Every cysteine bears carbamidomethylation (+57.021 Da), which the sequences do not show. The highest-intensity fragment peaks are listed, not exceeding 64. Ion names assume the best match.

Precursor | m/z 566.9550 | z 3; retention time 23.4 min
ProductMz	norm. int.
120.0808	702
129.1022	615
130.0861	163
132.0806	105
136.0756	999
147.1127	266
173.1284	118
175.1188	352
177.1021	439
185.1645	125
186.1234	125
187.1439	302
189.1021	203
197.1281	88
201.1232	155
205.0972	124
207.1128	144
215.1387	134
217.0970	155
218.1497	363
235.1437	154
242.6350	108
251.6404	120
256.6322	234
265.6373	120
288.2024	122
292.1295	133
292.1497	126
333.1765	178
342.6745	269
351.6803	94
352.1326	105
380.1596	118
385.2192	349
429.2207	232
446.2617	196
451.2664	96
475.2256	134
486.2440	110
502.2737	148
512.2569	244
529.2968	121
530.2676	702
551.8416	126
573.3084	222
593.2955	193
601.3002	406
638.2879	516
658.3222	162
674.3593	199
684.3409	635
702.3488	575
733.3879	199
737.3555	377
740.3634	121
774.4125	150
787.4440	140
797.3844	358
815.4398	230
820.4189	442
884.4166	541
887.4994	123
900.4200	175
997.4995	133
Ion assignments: 120.0808: immonium F; 129.1022: y_1-H2O; 130.0861: y_1-NH3; 147.1127: y_1; 177.1021: internal-GF-CO; 187.1439: internal-TL-CO; 197.1281: internal-TL-H2O; 201.1232: y_2-NH3; 205.0972: internal-GF; 215.1387: internal-TL; 218.1497: y_2; 256.6322: b_5-H2O^2+; 265.6373: b_5^2+; 292.1295: internal-SGF; 292.1497: b_6-H2O^2+; 333.1765: y_3; 342.6745: b_7-H2O^2+; 351.6803: b_7^2+; 352.1326: internal-GFM[Oxidation]; 429.2207: b_4; 446.2617: y_4; 502.2737: a_5; 512.2569: b_5-H2O; 529.2968: y_5-CH4SO; 530.2676: b_5; 573.3084: a_6; 593.2955: y_5; 601.3002: b_6; 674.3593: a_7; 684.3409: b_7-H2O; 702.3488: b_7; 733.3879: y_7-CH4SO; 740.3634: y_6; 787.4440: a_8; 797.3844: y_7; 815.4398: b_8; 820.4189: y_8-CH4SO; 884.4166: y_8; 997.4995: y_9
ID: RGTNTATLSGFM[Oxidation]IDAK
Estimated confidence: secure, 99%
Calculated monoisotopic mass: 1697.8407 Da
Matched intensity: 67%
Bond coverage: 12 of 15
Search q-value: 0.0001
Source protein: Uncharacterized protein (RIL182_02490, C7GHT0)
Precursor neutral mass: 1697.843 Da
Order not shown by the fragments: R1-N4

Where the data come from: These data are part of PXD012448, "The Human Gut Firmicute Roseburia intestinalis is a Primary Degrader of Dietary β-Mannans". The sample derives from Roseburia intestinalis L1-82. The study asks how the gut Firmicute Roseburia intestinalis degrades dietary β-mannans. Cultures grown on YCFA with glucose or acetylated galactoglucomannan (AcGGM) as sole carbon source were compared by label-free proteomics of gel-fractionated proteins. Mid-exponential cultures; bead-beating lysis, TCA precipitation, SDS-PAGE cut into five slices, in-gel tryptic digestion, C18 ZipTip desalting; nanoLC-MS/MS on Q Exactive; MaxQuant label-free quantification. Conditions of this sample: strain: L1-82; genome: PRJNA30005; medium: YCFA with 0.5% glucose; time: mid-exponential phase. Proteins were digested with trypsin. Instrument: Q Exactive (fragmentation by HCD).